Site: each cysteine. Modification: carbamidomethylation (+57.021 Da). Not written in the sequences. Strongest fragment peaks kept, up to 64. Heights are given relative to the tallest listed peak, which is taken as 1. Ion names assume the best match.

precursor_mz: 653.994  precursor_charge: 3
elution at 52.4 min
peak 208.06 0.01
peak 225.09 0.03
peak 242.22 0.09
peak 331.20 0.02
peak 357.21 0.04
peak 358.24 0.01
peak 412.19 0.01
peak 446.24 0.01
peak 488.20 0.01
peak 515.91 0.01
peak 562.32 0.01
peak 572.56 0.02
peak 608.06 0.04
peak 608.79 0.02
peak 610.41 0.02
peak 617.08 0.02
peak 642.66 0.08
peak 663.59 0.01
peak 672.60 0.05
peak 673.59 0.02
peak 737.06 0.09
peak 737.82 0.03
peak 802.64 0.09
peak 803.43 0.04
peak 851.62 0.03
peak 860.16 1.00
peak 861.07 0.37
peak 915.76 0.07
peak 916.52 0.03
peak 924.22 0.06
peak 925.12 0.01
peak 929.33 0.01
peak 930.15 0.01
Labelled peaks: 572.56 y10^2; 608.06 y11^2 +A; 672.60 y12^2 +E; 737.06 y13^2 +E; 802.64 y14^2 +M; 860.16 y15^2 +D; 924.22 y16^2 +Q; 242.22 b2 +LQ; 357.21 b3 +D; 225.09 b2-NH3; 358.24 b3 13C
Potential peptides:
1) LQDMEEALQQAKEDLAK | confident
PTMs: none; Formula: C82H138N22O31S; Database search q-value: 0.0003; Taxon: Mus musculus; Order not fixed by the main ion series: L8-K17

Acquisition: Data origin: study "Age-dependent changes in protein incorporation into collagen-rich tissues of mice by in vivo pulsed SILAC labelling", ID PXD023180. Species sampled: Mus musculus. Conditions of this sample: treatment: pulsed SILAC heavy lysine diet. Proteolysis was carried out with trypsin. For these spectra the fragmentation method was CID. Expect fragment mass errors of up to 0.5 m/z.